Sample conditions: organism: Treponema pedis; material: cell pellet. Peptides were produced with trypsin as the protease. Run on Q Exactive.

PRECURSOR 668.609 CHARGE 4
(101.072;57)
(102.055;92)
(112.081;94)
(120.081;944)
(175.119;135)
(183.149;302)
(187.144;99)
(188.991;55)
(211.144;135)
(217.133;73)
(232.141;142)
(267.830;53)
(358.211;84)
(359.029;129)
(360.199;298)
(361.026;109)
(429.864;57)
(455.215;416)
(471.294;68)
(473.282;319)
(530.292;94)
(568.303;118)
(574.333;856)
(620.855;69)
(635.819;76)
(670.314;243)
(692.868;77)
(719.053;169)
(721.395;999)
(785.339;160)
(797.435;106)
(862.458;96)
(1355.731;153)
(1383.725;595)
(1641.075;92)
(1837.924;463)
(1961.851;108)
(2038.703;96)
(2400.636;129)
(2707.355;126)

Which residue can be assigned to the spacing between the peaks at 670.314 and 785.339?
Gap of 115.025 observed, consistent with residue mass 115.027 for aspartate (D).

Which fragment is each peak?
175.119 y1 +R | 232.141 y2 +G | 360.199 y3 +Q | 473.282 y4 +I | 574.333 y5 +T | 721.395 y6 +F | 670.314 b6 | 785.339 b7 +D | 635.819 b11++ | 1383.725 b12 +L | 797.435 b14++ +PI | 1837.924 b16 +ED | 692.868 y12-NH3++ | 1355.731 a12 | 183.149 LP-CO internal | 211.144 LP internal | 358.211 PFL internal | 455.215 PIED internal | 471.294 PFLL internal | 101.072 imm Q | 102.055 imm E | 120.081 imm F

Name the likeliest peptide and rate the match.
DPVRDSDKPFLLPIEDIFTIQGR - 0.99

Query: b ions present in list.
b6, b7, b11, b12, b14 and b16.

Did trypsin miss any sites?
The count is 1, after R4.